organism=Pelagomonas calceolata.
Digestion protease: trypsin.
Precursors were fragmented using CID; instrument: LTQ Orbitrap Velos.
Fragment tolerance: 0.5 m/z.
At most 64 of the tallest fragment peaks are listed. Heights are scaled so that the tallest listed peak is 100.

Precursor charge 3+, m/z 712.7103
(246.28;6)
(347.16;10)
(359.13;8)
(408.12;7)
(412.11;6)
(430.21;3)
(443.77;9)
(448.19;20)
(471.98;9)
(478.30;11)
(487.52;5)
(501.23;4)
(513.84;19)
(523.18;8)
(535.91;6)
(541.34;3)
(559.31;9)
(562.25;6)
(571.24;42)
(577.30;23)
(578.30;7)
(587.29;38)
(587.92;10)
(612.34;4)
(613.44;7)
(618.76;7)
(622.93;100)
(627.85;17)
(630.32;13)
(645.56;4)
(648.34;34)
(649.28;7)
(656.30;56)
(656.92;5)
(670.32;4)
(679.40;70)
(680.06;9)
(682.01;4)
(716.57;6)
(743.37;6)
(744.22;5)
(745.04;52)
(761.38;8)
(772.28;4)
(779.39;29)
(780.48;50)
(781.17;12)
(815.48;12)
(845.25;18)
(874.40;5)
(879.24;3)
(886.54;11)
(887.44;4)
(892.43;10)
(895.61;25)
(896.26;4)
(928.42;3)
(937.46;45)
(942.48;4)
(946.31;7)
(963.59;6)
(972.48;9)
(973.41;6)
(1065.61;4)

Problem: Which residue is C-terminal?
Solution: R = arginine.

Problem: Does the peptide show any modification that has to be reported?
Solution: Yes. Present: a TMT 6/10/11-plex tag on the N-terminus.

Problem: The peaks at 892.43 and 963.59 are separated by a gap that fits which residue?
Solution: They sit 71.16 apart, and that matches alanine (A) (residue mass 71.04).

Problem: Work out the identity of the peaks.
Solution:
y2 +AR	246.28
y3 +T	347.16
y4 +T	448.19
y5 +E	577.30
y6 +A	648.34
y7 +M	779.39
y8 +L	892.43
y9 +A	963.59
b3 +[TMT6plex]-SLA	501.23
b7	815.48
b8 +A	886.54
b8 2+	443.77
b11 2+ +SAE	587.29
b12 2+ +A	622.93
b13 2+ +L	679.40
b14 2+ +M	745.04
b15 2+ +A	780.48
b17 2+ +ET	895.61
y5-H2O	559.31
y6-H2O	630.32
y7-H2O	761.38
y8-H2O	874.40
b10-H2O 2+	513.84
b19-H2O 2+	972.48
b16 2+ or y18-H2O 2+	845.25
y6 iso1	649.28
b8 iso1	887.44

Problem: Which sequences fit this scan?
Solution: [TMT6plex]-SLASGAVASAEALMAETTAR (99%)

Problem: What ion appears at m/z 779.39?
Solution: Ion: y7. m/z: 779.39. Corresponds to the last 7 residues (MAETTAR), charge 1+.

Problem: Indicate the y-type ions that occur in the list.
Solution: y2, y3, y4, y5, y6, y7, y8 and y9.

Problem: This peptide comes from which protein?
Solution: Band 7 domain-containing protein (PCAL00307_LOCUS12943, A0A7S3ZXV6), residues 411 to 430.